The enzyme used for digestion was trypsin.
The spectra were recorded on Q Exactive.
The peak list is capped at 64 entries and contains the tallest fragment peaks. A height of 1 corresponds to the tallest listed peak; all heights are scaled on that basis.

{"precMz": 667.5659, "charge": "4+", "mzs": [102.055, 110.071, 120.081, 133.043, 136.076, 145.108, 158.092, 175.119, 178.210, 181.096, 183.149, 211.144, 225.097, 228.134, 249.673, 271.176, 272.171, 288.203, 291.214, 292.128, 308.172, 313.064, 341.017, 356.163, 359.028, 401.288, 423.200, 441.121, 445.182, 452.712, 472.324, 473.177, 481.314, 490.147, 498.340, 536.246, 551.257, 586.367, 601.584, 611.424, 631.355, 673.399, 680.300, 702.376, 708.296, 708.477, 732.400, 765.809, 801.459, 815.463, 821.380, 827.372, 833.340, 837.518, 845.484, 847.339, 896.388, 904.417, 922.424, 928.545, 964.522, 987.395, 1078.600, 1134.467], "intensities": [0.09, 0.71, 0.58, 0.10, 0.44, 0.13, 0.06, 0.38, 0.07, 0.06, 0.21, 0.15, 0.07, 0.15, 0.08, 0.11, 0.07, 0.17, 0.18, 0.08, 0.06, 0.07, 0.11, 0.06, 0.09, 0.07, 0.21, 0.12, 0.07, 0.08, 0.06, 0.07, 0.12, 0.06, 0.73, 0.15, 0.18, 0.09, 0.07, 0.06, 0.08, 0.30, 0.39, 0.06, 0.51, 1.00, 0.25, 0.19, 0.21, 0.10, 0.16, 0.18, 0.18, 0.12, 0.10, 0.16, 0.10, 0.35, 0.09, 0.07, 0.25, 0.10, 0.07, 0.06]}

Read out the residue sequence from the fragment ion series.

For precursor m/z 667.5659 and charge 4+: neutral mass 2666.234 Da.

y ladder from the C-terminus, baseline water + proton = 19.018:
y1 175.119: +156.101 = R
y2 288.203: +113.084 = L/I
y3 401.288: +113.085 = L/I
y4 498.340: +97.052 = P
y5 611.424: +113.084 = L/I
y6 708.477: +97.053 = P
y7 837.518: +129.041 = E
Difference between MH+ and the last y ion: 1829.72 = unidentified residues

b series, read from the N-terminus, beginning at a proton (1.007):
b1 308.172: +307.165 = Y with the terminal +144.10
b2 423.200: +115.028 = D
b3 551.257: +128.057 = Q
b4 680.300: +129.043 = E
b5 827.372: +147.072 = F
b6 987.395: +160.023 = C(+57.02)
b7 1134.467: +147.072 = F

Across the two ladders, b 1134.467 to the complement of y 837.518: 696.26 = unidentified residues

Sequence with mass gaps: [+144.1021]-YDQEFC[+57.0215]F[696.26]EPLPLLR. I and L are not distinguished.

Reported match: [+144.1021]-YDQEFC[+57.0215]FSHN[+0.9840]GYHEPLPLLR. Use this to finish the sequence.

SHN[+0.9840]GYH weighs 696.262, for the gap of 696.26.
Peptide mass: 2666.235 Da (calculated).

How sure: 0.90
Identified fragments: 175.12 y1 | 288.20 y2 | 401.29 y3 | 498.34 y4 | 249.67 y4^2+ | 611.42 y5 | 708.48 y6 | 837.52 y7 | 308.17 b1 | 423.20 b2 | 551.26 b3 | 680.30 b4 | 827.37 b5 | 987.40 b6 | 1134.47 b7 | 765.81 b11^2+ | 847.34 b12^2+ | 158.09 y1-17 | 271.18 y2-17 | 481.31 y4-17 | 183.15 PL-28 internal | 211.14 PL internal | 225.10 SH internal | 473.18 HN[+0.9840]GY internal | 102.06 imm. E | 110.07 imm. H | 120.08 imm. F | 133.04 imm. C(cam) | 136.08 imm. Y | 145.11 whole tag